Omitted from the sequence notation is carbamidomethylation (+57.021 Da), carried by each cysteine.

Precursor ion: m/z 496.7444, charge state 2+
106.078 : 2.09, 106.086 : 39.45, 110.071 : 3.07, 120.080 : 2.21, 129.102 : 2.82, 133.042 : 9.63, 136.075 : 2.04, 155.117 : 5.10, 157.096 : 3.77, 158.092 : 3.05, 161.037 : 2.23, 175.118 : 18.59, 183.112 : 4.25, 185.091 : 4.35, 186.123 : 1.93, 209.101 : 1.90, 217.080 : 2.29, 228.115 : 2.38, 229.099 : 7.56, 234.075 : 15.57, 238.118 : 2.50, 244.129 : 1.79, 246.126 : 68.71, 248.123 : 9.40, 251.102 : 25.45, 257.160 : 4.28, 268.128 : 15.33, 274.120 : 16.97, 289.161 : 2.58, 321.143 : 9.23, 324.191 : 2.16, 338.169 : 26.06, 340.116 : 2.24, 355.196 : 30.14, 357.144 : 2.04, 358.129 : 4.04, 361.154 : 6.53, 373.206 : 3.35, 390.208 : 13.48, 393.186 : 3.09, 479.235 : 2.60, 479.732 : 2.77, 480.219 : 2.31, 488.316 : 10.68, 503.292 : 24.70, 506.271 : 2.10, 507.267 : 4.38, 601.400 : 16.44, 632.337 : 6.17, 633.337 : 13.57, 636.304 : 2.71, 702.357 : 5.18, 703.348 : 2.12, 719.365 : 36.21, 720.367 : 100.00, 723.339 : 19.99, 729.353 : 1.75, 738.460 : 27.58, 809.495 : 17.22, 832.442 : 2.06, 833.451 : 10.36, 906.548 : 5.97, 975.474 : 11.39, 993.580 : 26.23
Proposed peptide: CLSELTNR (confidence 99%)
Mods: only the fixed ones | Chemical formula: C39H69N13O15S | Bond coverage: 7 of 7 | Protein match: WD repeat and coiled-coil-containing protein (WDCP, Q9H6R7) | Neutral mass: 991.474 Da
Fragment annotation:
106.078 : 2.09 = unknown, 106.086 : 39.45 = unknown, 110.071 : 3.07 = unknown, 120.080 : 2.21 = unknown, 129.102 : 2.82 = unknown, 133.042 : 9.63 = a1, 136.075 : 2.04 = unknown, 155.117 : 5.10 = unknown, 157.096 : 3.77 = unknown, 158.092 : 3.05 = y1-17, 161.037 : 2.23 = unknown, 175.118 : 18.59 = y1, 183.112 : 4.25 = unknown, 185.091 : 4.35 = unknown, 186.123 : 1.93 = unknown, 209.101 : 1.90 = unknown, 217.080 : 2.29 = unknown, 228.115 : 2.38 = unknown, 229.099 : 7.56 = unknown, 234.075 : 15.57 = unknown, 238.118 : 2.50 = unknown, 244.129 : 1.79 = unknown, 246.126 : 68.71 = a2, 248.123 : 9.40 = unknown, 251.102 : 25.45 = unknown, 257.160 : 4.28 = unknown, 268.128 : 15.33 = unknown, 274.120 : 16.97 = b2, 289.161 : 2.58 = y2, 321.143 : 9.23 = unknown, 324.191 : 2.16 = unknown, 338.169 : 26.06 = unknown, 340.116 : 2.24 = unknown, 355.196 : 30.14 = unknown, 357.144 : 2.04 = unknown, 358.129 : 4.04 = unknown, 361.154 : 6.53 = b3, 373.206 : 3.35 = unknown, 390.208 : 13.48 = y3, 393.186 : 3.09 = unknown, 479.235 : 2.60 = unknown, 479.732 : 2.77 = unknown, 480.219 : 2.31 = unknown, 488.316 : 10.68 = unknown, 503.292 : 24.70 = y4, 506.271 : 2.10 = unknown, 507.267 : 4.38 = unknown, 601.400 : 16.44 = unknown, 632.337 : 6.17 = y5, 633.337 : 13.57 = unknown, 636.304 : 2.71 = unknown, 702.357 : 5.18 = unknown, 703.348 : 2.12 = unknown, 719.365 : 36.21 = y6, 720.367 : 100.00 = unknown, 723.339 : 19.99 = unknown, 729.353 : 1.75 = unknown, 738.460 : 27.58 = unknown, 809.495 : 17.22 = unknown, 832.442 : 2.06 = y7, 833.451 : 10.36 = unknown, 906.548 : 5.97 = unknown, 975.474 : 11.39 = unknown, 993.580 : 26.23 = unknown

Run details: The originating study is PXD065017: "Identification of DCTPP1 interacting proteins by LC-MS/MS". The sample was taken from Homo sapiens. Sample details: strain: HTR-8/SVneo; material: cell lysate; treatment: anti-HA immunoprecipitation; extract: anti-HA immunoprecipitate, in-gel tryptic digest. The proteins underwent trypsin digestion. What were the spectra measured on? Orbitrap Eclipse. Fragments with a clear isotope pattern were recalculated as singly charged ions.